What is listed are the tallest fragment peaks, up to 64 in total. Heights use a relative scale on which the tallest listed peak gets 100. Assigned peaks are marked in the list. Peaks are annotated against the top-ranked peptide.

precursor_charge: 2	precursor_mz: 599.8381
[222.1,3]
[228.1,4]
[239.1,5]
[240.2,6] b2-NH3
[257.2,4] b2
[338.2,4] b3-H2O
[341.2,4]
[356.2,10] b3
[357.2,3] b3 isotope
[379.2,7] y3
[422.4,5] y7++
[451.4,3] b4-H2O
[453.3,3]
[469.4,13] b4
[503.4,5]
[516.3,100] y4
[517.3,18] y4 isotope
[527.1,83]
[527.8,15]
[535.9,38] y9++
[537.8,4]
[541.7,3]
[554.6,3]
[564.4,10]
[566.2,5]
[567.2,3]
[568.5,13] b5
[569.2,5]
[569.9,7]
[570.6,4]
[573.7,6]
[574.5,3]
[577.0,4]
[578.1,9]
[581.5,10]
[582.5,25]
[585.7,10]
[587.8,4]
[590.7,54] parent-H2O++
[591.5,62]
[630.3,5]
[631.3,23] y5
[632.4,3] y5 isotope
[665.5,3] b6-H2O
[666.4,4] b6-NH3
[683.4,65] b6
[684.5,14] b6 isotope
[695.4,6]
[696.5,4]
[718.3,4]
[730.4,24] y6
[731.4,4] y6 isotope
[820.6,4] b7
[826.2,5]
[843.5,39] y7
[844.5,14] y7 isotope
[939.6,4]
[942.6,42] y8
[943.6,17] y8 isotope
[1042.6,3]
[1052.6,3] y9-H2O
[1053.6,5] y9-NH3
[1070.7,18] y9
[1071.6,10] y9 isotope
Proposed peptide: KQVLVDHGFR
Assignment confidence: 99%
PTMs: none; Molecular formula: C54H87N17O14; Mass error: -0.2 ppm; Matched intensity: 63%; Bonds covered: 7 of 9; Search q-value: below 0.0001; Protein match: UvrABC system protein B (uvrB, P67424); Location: 362-371

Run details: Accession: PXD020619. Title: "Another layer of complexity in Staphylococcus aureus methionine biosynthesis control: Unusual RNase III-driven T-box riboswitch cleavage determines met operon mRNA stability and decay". Sample organism: Staphylococcus aureus subsp. aureus str. Newman. The proteins underwent trypsin digestion. Precursors were fragmented using CID. Fragments were measured at unit resolution, so match them within 0.5 m/z.